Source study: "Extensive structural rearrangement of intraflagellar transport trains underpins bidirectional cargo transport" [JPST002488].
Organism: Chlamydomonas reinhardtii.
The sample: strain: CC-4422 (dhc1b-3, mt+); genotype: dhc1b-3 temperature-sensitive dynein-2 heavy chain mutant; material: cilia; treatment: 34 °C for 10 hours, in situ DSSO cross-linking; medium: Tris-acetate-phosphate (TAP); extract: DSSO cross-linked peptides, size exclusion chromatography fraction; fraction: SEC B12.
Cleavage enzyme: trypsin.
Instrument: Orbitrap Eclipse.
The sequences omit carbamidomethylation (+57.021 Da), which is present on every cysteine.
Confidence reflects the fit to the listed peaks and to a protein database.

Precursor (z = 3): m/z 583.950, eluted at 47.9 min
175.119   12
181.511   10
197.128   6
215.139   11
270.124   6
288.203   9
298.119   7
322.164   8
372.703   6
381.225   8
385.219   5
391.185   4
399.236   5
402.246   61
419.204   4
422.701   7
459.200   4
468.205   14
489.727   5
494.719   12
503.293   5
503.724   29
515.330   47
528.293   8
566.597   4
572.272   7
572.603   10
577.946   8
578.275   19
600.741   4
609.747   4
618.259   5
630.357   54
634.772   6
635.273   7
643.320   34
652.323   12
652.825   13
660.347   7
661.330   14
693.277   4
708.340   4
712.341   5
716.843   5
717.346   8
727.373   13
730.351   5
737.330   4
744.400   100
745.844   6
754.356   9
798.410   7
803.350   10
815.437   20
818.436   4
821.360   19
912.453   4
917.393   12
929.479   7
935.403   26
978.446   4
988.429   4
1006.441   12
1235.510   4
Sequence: EIRFDCNANDINLR
Conf.: 99%
Elemental formula: C72H116N24O25S | Calculated monoisotopic mass: 1748.8264 Da | Matched intensity: 80% | Bond coverage: 11 of 13 | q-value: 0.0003 | Precursor neutral mass: 1748.828 Da | Residues whose order the peaks leave open: E1-I2, F4-D5
What each peak is: 175.12 is y1; 215.14 is a2; 288.20 is y2; 322.16 is b5-H2O 2+; 372.70 is y6 2+; 381.23 is b3-H2O; 385.22 is y3-NH3; 399.24 is b3; 402.25 is y3; 419.20 is internal RFD; 459.20 is b7-H2O 2+; 468.21 is b7 2+; 494.72 is b8-H2O 2+; 503.72 is b8 2+; 515.33 is y4; 528.29 is b4-H2O; 577.95 is prec-H2O 3+; 578.28 is prec-NH3 3+; 609.75 is b10-NH3 2+; 618.26 is b10 2+; 630.36 is y5; 643.32 is b5-H2O; 661.33 is b5; 727.37 is y6-NH3; 744.40 is y6; 745.84 is y12-NH3 2+; 754.36 is y12 2+; 798.41 is y7-NH3; 803.35 is b6-H2O; 815.44 is y7; 821.36 is b6; 912.45 is y8-NH3; 917.39 is b7-H2O; 929.48 is y8; 935.40 is b7; 978.45 is a8; 988.43 is b8-H2O; 1006.44 is b8; 1235.51 is b10